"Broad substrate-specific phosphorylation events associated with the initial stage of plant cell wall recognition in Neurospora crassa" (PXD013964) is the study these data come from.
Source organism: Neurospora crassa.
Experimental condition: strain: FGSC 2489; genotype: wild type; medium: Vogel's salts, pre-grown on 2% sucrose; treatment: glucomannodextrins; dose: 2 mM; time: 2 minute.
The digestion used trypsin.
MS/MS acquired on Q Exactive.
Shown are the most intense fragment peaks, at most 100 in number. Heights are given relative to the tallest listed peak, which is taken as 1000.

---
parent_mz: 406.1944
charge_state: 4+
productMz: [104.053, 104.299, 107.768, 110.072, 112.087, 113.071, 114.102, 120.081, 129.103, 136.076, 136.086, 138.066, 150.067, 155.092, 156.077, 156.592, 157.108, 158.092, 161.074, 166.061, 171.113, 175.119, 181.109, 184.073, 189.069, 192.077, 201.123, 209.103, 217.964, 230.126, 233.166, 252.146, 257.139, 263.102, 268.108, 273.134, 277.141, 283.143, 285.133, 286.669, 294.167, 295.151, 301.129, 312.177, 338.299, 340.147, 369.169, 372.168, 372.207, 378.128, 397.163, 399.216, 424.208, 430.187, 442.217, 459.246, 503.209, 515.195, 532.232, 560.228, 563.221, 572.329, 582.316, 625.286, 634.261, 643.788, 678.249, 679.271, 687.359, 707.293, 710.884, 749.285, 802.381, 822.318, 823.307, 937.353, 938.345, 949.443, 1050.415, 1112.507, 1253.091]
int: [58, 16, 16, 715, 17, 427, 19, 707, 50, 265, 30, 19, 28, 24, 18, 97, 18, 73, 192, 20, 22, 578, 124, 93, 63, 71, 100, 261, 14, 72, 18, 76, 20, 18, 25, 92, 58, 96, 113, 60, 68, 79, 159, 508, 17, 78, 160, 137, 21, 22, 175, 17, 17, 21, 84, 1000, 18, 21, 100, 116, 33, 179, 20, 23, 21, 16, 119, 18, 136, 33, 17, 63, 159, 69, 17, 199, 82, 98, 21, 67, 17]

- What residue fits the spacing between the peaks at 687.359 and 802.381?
  Gap 115.022: aspartate (D), residue mass 115.027.

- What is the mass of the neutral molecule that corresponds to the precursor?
  1620.748 Da, found by subtracting 1.00728 from the m/z and multiplying the difference by 4.

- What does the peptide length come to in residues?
  The peptide has 13 residues.

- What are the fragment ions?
  M immonium (104.05), H immonium (110.07), R-NH3 immonium (112.09), F immonium (120.08), Y immonium (136.08), y2++ (156.59), y1-H2O (157.11), y1-NH3 (158.09), int GM-CO (161.07), b2 (171.11), y1 (175.12), int AH-CO (181.11), int GM (189.07), int AH (209.10), y3++ (230.13), int FH-CO (257.14), int FD (263.10), int HY-CO (273.13), int FH (285.13), y4++ (286.67), y2-H2O (294.17), y2-NH3 (295.15), int HY (301.13), y2 (312.18), int AHY (372.17), int FDD (378.13), int GMAH (397.16), y3-NH3 (442.22), y3 (459.25), int MAHY (503.21), int HYFD (563.22), y4 (572.33), y9++ (625.29), y5 (687.36), y6 (802.38), y7 (949.44), b9 (1050.42), y8 (1112.51)

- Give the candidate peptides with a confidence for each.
  IGMAHYFDDIFHR
Confidence in the match: very high, 99%

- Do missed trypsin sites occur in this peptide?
  No, none.

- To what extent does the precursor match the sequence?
  Calculation gives m/z 406.1950, hence an error of -1.4 ppm.

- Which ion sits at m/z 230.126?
  m/z 230.126 is assigned as y3++, that is, the last 3 residues (FHR), charge 2+.